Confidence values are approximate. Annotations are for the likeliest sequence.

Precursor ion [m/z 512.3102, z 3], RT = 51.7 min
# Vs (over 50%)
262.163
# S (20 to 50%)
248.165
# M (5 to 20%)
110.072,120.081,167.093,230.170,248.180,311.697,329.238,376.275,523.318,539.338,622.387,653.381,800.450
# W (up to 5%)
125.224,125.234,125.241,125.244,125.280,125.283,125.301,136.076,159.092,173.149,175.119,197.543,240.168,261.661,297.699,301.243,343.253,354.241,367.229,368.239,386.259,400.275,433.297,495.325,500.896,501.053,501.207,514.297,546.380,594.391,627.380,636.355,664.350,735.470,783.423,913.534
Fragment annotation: 376.275 (y1) | 539.338 (y2) | 653.381 (y3) | 800.450 (y4) | 913.534 (y5) | 329.238 (b1) | 523.318 (b2) | 262.163 (b2^2) | 622.387 (b3) | 311.697 (b3^2) | 735.470 (b4) | 368.239 (b4^2) | 261.661 (y2-17^2) | 636.355 (y3-17) | 783.423 (y4-17) | 301.243 (a1) | 495.325 (a2) | 594.391 (a3) | 110.072 (imm. H) | 120.081 (imm. F) | 136.076 (imm. Y) | 230.170 (intact tag)
Suggested sequence: (tmt)-VH(cam)VIFNYK(tmt)
P(correct): 0.75
Next best: none close

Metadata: The sample was sourced from Gadus morhua. Conditions of this sample: material: liver. The sample was digested using trypsin. MS2 spectra: HCD, acquired on Q Exactive.